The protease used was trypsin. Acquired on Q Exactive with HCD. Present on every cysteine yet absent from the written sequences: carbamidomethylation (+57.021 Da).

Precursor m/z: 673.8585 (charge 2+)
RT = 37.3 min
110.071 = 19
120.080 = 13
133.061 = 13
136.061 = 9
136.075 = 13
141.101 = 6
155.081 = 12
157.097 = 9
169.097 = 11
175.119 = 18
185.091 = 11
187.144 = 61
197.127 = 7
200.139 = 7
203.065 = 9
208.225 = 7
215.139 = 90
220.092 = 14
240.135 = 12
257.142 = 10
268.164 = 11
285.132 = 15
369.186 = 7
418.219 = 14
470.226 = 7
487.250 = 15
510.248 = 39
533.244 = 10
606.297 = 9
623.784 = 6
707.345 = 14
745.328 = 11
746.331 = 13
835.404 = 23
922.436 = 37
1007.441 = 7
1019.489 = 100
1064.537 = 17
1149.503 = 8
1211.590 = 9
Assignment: TLLPSGATSTGWR
Conf.: 0.99
PTMs: none
Precursor error: +2.5 ppm
Intensity explained: 60%
Bond coverage: 8 of 12
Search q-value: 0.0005
Observed mass: 1345.702 Da
Residues whose order the peaks leave open: T1-L2, G6-A7, S9-T10, G11-W12
Matched peaks: 157.10 internal PS-CO; 175.12 y1; 185.09 internal PS; 187.14 a2; 197.13 b2-H2O; 215.14 b2; 418.22 y3; 510.25 y10(2+); 606.30 y5; 707.35 y6; 835.40 y8; 922.44 y9; 1019.49 y10